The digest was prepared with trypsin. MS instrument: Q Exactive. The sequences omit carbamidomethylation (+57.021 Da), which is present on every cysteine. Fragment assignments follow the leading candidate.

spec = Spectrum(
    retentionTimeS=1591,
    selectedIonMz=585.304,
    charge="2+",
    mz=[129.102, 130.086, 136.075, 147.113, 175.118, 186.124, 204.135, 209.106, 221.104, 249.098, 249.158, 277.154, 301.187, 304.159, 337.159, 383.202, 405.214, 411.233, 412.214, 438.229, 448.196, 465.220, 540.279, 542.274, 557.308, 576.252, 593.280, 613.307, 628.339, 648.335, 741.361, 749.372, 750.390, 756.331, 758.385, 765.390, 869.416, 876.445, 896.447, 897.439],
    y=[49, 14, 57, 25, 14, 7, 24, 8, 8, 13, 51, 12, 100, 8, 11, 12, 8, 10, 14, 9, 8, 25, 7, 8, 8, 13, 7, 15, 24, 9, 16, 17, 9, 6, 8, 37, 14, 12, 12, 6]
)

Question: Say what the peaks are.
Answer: 147.113 y1 +K, 204.135 y2 +G, 301.187 y3 +P, 557.308 y5 +QQ, 628.339 y6 +A, 765.390 y7 +H, 383.202 y7++, 277.154 b2 +LY, 405.214 b3 +Q, 542.274 b4 +H, 613.307 b5 +A, 741.361 b6 +Q, 869.416 b7 +Q, 129.102 y1-H2O, 130.086 y1-NH3, 186.124 y2-H2O, 411.233 y4-H2O, 412.214 y4-NH3, 540.279 y5-NH3, 249.158 a2, 337.159 internal-QHA, 465.220 internal-QHAQ, 136.075 imm. Y

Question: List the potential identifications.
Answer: LYQHAQQPGK
Chance of being right: 0.99

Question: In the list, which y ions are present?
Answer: y1, y2, y3, y5, y6 and y7.

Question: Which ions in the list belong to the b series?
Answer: b2, b3, b4, b5, b6 and b7.